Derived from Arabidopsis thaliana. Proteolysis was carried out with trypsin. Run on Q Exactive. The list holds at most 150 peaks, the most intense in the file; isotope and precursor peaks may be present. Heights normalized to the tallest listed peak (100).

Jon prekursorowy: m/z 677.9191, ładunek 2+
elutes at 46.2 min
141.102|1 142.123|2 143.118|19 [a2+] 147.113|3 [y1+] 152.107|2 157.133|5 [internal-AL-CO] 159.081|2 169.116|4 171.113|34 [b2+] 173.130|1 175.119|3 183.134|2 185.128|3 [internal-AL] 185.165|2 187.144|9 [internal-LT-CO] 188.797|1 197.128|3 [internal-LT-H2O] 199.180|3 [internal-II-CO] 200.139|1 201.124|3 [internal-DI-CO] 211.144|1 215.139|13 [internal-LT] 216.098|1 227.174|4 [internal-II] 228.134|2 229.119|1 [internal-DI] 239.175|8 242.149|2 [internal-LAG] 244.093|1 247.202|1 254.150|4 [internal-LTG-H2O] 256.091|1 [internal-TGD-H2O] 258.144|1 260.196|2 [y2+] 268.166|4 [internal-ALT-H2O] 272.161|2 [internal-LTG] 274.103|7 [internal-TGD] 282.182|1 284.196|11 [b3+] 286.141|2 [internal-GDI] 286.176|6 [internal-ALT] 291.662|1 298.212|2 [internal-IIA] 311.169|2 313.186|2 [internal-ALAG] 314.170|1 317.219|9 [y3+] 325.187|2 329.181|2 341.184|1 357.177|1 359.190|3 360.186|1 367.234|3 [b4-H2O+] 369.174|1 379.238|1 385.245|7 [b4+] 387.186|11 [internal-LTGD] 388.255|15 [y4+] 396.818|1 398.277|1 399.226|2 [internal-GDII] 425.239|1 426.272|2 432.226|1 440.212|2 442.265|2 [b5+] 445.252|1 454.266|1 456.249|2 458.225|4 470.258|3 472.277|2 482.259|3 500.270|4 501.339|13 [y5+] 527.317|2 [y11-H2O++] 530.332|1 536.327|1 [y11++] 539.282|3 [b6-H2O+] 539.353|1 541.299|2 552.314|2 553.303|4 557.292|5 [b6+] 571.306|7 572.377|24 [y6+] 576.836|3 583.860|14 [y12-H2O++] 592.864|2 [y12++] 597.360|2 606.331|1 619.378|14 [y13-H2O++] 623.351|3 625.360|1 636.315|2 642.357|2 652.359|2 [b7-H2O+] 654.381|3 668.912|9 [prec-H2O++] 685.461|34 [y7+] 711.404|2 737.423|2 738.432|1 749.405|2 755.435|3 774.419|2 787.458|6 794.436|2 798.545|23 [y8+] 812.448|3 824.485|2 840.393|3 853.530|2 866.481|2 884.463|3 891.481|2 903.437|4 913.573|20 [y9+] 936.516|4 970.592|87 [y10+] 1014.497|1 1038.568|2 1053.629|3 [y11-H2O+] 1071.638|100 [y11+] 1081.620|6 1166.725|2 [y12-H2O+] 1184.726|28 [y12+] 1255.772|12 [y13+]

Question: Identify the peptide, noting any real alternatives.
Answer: {"VALTGDIIALAGLK": 0.99}

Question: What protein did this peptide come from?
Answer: Elongation factor G, chloroplastic (CPEFG, Q9SI75), residues 455 to 468; the same sequence is also encoded elsewhere (other genes: 3).

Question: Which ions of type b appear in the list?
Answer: b2, b3, b4, b5 and b6.

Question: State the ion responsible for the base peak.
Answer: For m/z 1071.638, the assignment is y11+: the last 11 residues (TGDIIALAGLK), charge 1+.